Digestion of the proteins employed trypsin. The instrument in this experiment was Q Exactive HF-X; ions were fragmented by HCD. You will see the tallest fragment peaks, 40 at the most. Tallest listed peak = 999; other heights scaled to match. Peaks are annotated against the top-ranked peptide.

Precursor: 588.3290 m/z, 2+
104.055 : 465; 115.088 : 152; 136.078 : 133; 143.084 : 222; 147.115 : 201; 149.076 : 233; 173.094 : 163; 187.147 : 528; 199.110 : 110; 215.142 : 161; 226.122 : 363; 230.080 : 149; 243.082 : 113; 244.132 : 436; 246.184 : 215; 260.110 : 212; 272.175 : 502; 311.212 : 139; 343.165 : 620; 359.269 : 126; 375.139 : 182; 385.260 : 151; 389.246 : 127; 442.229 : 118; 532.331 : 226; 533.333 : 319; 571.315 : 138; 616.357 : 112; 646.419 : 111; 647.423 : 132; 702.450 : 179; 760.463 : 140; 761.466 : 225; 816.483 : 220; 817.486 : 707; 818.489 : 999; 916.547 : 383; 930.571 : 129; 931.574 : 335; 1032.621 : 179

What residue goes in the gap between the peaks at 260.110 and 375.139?
Gap: 115.029 | Match: aspartate (D) | Residue mass: 115.027

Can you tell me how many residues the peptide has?
10 amino acid residues.

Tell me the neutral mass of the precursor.
First m/z − 1.00728, then × 2: 1174.643 Da.

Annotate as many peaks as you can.
147.115 = y1 +K, 389.246 = y3 +IE, 702.450 = y6 +LSI, 916.547 = y8 +DV, 260.110 = b2 +MQ, 375.139 = b3 +D, 243.082 = b2-NH3, 104.055 = Imm-M

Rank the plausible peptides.
MQDVLSIIEK
Certainty: 99%